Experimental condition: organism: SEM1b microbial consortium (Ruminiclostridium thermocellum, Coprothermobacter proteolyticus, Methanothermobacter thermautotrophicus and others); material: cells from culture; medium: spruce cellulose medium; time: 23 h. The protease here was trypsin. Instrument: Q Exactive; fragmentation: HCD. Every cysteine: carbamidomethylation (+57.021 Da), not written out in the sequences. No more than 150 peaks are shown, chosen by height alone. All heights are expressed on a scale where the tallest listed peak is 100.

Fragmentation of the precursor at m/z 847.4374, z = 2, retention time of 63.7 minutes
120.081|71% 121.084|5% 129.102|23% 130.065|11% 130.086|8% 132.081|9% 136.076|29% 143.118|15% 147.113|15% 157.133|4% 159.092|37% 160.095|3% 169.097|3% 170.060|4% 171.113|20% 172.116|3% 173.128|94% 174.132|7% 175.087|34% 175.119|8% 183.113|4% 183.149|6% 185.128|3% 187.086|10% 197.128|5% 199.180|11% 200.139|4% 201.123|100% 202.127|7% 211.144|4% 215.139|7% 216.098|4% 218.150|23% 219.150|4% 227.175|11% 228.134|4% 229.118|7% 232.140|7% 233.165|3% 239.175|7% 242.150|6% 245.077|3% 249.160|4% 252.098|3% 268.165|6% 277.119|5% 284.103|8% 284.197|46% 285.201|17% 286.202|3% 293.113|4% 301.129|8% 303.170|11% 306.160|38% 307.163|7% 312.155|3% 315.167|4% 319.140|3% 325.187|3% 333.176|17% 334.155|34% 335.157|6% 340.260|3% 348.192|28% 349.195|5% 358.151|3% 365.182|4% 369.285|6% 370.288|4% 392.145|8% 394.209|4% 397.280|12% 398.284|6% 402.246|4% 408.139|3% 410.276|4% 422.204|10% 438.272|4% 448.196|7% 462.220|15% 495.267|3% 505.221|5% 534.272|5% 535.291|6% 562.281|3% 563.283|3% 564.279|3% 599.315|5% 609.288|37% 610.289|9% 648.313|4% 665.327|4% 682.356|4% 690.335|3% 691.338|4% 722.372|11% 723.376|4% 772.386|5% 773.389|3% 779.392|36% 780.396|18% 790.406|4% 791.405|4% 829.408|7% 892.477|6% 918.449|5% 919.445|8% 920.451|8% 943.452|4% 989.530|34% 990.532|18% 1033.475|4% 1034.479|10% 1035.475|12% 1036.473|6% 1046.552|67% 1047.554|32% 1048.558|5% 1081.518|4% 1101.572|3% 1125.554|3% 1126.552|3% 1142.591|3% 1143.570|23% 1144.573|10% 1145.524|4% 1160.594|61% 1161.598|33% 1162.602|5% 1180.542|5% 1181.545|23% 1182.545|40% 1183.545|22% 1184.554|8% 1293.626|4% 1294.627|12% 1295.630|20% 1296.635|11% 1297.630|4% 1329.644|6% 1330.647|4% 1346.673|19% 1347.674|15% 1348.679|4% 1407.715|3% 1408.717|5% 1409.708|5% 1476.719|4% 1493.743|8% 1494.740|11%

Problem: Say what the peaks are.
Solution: 120.081 is immonium F; 121.084 is immonium F iso1; 129.102 is y1-H2O+; 130.086 is y1-NH3+; 143.118 is internal LG-CO; 147.113 is y1+; 159.092 is immonium W; 160.095 is immonium W iso1; 171.113 is internal LG; 172.116 is internal LG iso1; 173.128 is a2+; 174.132 is a2+ iso1; 183.113 is b2-H2O+; 183.149 is internal PL-CO; 200.139 is y2-H2O+; 201.123 is b2+; 202.127 is b2+ iso1; 211.144 is internal PL; 218.150 is y2+; 245.077 is internal ED; 268.165 is internal GPL; 277.119 is internal FE; 284.197 is internal LGL; 285.201 is internal LGL iso1; 286.202 is internal LGL iso2; 301.129 is internal WN; 306.160 is internal FW-CO; 307.163 is internal FW-CO iso1; 315.167 is y3-H2O+; 325.187 is internal GPLG; 333.176 is y3+; 334.155 is internal FW; 335.157 is internal FW iso1; 348.192 is b3+; 349.195 is b3+ iso1; 358.151 is internal WNG; 392.145 is internal FED; 448.196 is internal FWN; 462.220 is y4+; 495.267 is y9++; 505.221 is internal FWNG; 534.272 is b4+; 609.288 is y5+; 610.289 is y5+ iso1; 648.313 is b5+; 665.327 is y12-NH3++; 722.372 is y6+; 723.376 is y6+ iso1; 779.392 is y7+; 780.396 is y7+ iso1; 892.477 is y8+; 989.530 is y9+; 990.532 is y9+ iso1; 1046.552 is y10+; 1047.554 is y10+ iso1; 1048.558 is y10+ iso2; 1142.591 is y11-H2O+; 1143.570 is y11-NH3+; 1144.573 is y11-NH3+ iso1; 1160.594 is y11+; 1161.598 is y11+ iso1; 1162.602 is y11+ iso2; 1329.644 is y12-NH3+; 1330.647 is y12-NH3+ iso1; 1346.673 is y12+; 1347.674 is y12+ iso1; 1348.679 is y12+ iso2; 1476.719 is b13+; 1493.743 is y13+; 1494.740 is y13+ iso1

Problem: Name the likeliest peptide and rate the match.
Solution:
1. TVFWNGPLGLFEDAK (very high, 99%)